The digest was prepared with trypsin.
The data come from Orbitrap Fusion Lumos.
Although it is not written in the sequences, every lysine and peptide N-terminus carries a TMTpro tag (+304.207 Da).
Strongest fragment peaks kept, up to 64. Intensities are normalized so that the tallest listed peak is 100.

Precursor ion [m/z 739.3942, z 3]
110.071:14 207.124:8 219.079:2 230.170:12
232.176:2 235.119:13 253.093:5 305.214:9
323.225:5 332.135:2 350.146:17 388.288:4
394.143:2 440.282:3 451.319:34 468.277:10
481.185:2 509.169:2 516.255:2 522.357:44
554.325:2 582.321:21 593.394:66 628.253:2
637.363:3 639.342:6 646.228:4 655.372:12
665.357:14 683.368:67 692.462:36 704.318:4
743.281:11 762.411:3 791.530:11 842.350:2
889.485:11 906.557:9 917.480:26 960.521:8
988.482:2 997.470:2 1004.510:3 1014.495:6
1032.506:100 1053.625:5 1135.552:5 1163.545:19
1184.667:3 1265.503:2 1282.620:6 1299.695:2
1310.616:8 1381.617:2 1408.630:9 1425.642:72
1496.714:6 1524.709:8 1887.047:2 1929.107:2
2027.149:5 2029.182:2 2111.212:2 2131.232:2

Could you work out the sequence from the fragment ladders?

The neutral mass is 2215.161 Da for the 3+ precursor at m/z 739.3942.

y series from the C-terminal end, starting value H2O + H+ (19.018):
y1 451.319: +432.301 = K(+304.21)
y2 522.357: +71.038 = A
y3 593.394: +71.037 = A
y4 692.462: +99.068 = V
y5 791.530: +99.068 = V
y6 906.557: +115.027 = D
y7 1053.625: +147.068 = F
y8 1184.667: +131.042 = M
y9 1299.695: +115.028 = D
From the final y ion to the whole peptide (MH+): 916.47 = an unassigned stretch

b series, N-terminal residue first, counted from a proton (1.007):
b1 468.277: +467.270 = Y with the terminal +304.21
b2 582.321: +114.044 = N
b3 683.368: +101.047 = T
b5 917.480: +234.112 = a gap, perhaps A + Y, or F + S, or H + P
b6 1032.506: +115.026 = D
b7 1163.545: +131.039 = M
b8 1310.616: +147.071 = F
b9 1425.642: +115.026 = D
b10 1524.709: +99.067 = V

That gives YNT[234.112]DMFDVVAAK; these steps do not settle the rest.

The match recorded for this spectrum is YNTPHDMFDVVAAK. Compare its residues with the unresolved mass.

234.112 Da is PH, whose residues add up to 234.112.
Peptide mass: 2215.159 Da (calculated).

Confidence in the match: 99%
Ions assigned: y1 +K at 451.319; y2 +A at 522.357; y3 +A at 593.394; y4 +V at 692.462; y5 +V at 791.530; y6 +D at 906.557; y7 +F at 1053.625; y8 +M at 1184.667; y9 +D at 1299.695; b1 +Y at 468.277; b2 +N at 582.321; b3 +T at 683.368; b5 +PH at 917.480; b6 +D at 1032.506; b7 +M at 1163.545; b8 +F at 1310.616; b9 +D at 1425.642; b10 +V at 1524.709; b3-H2O at 665.357; b4-H2O at 762.411; b6-H2O at 1014.495; b9-H2O^2+ at 704.318; a1 at 440.282; a2 at 554.325; a3 at 655.372; a5 at 889.485; a6 at 1004.510; a7 at 1135.552; a8 at 1282.620; a10 at 1496.714; internal PH-CO at 207.124; internal PH at 235.119; internal HD at 253.093; internal PHD at 350.146; internal DMF at 394.143; internal PHDM at 481.185; internal DMFD at 509.169; internal PHDMF at 628.253; internal PHDMFD at 743.281; Imm-H at 110.071; cleaved tag at 305.214